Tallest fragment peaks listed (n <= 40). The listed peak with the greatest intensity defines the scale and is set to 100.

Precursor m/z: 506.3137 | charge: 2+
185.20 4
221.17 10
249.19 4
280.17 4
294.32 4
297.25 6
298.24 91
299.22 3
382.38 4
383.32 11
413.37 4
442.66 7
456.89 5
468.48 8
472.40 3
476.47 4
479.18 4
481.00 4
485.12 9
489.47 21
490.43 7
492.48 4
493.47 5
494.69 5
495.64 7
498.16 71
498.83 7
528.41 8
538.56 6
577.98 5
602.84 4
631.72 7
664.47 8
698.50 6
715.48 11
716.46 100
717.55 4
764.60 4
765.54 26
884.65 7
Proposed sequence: R[+10.0083]LFSISIR[+10.0083] [probable]
Chemical formula: C33[13C]12H78N6[15N]8O11; Cleavages seen: 3 of 7; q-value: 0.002; Order not fixed by the main ion series: R1-S4, I5-S6
Labelled peaks: y2 (298.24); y4 (498.16); y6-NH3 (715.48); y1 (185.20)

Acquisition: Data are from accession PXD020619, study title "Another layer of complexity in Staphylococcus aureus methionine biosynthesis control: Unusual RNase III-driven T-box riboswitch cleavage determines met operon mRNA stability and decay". Organism: Staphylococcus aureus subsp. aureus str. Newman. Digested with trypsin. The fragmentation method was CID. Fragment masses are of low resolution, good to about 0.5 m/z.